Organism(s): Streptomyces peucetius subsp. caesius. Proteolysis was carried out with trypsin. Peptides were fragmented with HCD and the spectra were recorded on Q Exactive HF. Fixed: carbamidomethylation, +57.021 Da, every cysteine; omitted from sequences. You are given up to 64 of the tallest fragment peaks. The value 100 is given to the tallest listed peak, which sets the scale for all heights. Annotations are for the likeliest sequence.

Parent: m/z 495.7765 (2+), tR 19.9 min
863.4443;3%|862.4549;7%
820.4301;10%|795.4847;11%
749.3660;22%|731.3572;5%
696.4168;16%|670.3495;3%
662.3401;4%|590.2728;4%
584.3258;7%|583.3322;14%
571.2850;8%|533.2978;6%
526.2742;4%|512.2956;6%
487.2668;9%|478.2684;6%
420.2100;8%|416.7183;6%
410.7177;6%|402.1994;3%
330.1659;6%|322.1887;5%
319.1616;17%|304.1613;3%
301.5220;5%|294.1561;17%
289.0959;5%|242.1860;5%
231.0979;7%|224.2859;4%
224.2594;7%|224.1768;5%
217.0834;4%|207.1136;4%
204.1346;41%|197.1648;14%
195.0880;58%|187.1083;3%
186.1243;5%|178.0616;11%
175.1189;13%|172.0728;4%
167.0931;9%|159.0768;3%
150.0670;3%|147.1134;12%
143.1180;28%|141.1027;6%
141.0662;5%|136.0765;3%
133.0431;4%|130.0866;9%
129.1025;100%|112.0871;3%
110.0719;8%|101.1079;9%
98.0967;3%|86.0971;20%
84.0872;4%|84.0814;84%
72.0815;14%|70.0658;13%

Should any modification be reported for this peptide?
Yes. The peptide carries the following: deamidation on N7.

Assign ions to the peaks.
m/z 147.1134: y1
m/z 204.1346: y2
m/z 319.1616: y3
m/z 420.2100: y4
m/z 533.2978: y5
m/z 662.3401: y6
m/z 749.3660: y7
m/z 862.4549: y8
m/z 242.1860: b2
m/z 129.1025: y1-H2O
m/z 130.0866: y1-NH3
m/z 186.1243: y2-H2O
m/z 187.1083: y2-NH3
m/z 402.1994: y4-H2O
m/z 731.3572: y7-H2O
m/z 224.1768: b2-H2O
m/z 101.1079: a1
m/z 487.2668: prec-NH3²⁺
m/z 330.1659: ISE internal
m/z 84.0814: imm. K-NH3
m/z 86.0971: imm. L/I

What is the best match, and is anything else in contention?
KISELTN(+0.98)GK (99%)